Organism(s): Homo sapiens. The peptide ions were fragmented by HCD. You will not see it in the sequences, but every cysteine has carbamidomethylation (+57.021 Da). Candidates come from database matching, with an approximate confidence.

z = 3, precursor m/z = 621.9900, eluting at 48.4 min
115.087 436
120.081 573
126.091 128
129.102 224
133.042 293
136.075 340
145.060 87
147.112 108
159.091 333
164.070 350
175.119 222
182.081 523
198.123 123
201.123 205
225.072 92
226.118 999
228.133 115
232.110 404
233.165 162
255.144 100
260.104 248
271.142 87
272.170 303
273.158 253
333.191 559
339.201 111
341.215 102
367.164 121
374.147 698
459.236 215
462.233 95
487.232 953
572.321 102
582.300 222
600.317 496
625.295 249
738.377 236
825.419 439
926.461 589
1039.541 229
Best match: CVNLIPQITSIYEWK (90%)
PTMs: only the fixed ones
Error: -6.4 ppm
Intensity explained: 72%
Protein's organism: Homo sapiens
Residues whose order the peaks leave open: C1-V2, P6-Q7
Peak assignments:
115.087 436 ?
120.081 573 ?
126.091 128 ?
129.102 224 y1-H2O
133.042 293 a1
136.075 340 immonium Y
145.060 87 ?
147.112 108 y1
159.091 333 immonium W
164.070 350 ?
175.119 222 ?
182.081 523 ?
198.123 123 PQ-CO internal
201.123 205 SI internal
225.072 92 ?
226.118 999 PQ internal
228.133 115 NL internal
232.110 404 a2
233.165 162 ?
255.144 100 ?
260.104 248 b2
271.142 87 ?
272.170 303 ?
273.158 253 ?
333.191 559 y2
339.201 111 IPQ internal
341.215 102 NLI internal
367.164 121 ?
374.147 698 b3
459.236 215 a4
462.233 95 y3
487.232 953 b4
572.321 102 a5
582.300 222 b5-H2O
600.317 496 b5
625.295 249 y4
738.377 236 y5
825.419 439 b7
926.461 589 y7
1039.541 229 b9